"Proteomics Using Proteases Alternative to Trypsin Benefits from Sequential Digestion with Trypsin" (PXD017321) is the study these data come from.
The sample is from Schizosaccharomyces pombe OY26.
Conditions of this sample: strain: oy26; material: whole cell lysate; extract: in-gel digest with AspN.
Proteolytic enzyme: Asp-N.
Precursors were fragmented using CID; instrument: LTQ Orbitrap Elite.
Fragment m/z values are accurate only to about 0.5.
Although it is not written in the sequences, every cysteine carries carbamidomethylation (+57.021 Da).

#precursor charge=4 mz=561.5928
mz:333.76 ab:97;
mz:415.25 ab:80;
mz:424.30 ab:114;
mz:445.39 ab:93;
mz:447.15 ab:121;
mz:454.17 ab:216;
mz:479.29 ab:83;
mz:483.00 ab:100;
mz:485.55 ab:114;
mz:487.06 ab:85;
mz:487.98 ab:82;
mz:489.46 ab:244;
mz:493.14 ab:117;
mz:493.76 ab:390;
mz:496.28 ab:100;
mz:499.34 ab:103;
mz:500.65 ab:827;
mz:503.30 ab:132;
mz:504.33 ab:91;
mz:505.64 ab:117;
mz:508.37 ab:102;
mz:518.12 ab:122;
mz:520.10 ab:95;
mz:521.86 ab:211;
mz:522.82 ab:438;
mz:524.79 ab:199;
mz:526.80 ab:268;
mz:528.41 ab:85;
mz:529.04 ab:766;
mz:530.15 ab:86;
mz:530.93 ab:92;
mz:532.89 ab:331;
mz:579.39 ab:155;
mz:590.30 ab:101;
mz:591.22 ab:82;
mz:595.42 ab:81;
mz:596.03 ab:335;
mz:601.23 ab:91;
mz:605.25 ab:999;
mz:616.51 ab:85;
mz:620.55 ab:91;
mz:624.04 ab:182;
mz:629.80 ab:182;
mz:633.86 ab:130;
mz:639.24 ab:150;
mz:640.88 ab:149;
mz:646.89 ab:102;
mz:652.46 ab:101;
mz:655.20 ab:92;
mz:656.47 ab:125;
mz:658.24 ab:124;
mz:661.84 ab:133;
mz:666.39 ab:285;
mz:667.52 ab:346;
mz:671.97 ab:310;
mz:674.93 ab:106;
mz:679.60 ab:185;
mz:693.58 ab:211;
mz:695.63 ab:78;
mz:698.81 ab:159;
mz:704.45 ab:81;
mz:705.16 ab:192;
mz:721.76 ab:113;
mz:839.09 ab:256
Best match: VRGPKKHLKRVAAPHHWLL
P(correct): 90%
Also possible: none
Mods: none
Formula: C105H171N35O20
Calculated monoisotopic mass: 2242.3440 Da
Precursor error: -0.8 ppm
Share of listed intensity explained: 12%
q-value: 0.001
Neutral mass: 2242.342 Da
Explained peaks:
ion	m/z
b6	666.39
b13^2	721.76
b16^3 +PHH	605.25